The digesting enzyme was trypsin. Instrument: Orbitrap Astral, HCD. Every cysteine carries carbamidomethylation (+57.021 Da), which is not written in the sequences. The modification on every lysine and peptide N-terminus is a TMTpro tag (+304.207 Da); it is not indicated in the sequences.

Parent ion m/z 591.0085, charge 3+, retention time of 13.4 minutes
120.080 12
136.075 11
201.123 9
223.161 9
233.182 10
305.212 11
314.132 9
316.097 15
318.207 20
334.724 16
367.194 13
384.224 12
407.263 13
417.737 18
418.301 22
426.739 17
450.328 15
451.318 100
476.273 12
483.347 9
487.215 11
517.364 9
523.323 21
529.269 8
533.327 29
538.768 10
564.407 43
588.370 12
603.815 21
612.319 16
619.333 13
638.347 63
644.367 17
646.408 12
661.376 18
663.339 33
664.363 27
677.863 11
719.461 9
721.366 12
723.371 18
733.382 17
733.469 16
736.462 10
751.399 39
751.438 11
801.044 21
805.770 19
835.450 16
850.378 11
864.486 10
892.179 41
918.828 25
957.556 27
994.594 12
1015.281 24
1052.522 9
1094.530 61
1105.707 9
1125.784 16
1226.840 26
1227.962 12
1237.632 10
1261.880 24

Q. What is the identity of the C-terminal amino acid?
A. Lysine, K.

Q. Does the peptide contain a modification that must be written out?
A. No, none.

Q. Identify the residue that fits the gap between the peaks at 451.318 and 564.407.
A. Delta = 113.089; match: leucine or isoleucine (L/I) (residue mass 113.084).

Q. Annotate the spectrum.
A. y1 +K 451.318, y2 +I 564.407, b1 +I 418.301, b2 +D 533.327, b3 +M 664.363, b4 +S 751.399, b5 +L 864.486, b7 +DD 1094.530, b4-H2O 733.382

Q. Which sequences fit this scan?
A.
* IDMSLDDIIK: almost certain, 99%

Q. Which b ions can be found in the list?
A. b1, b2, b3, b4, b5 and b7.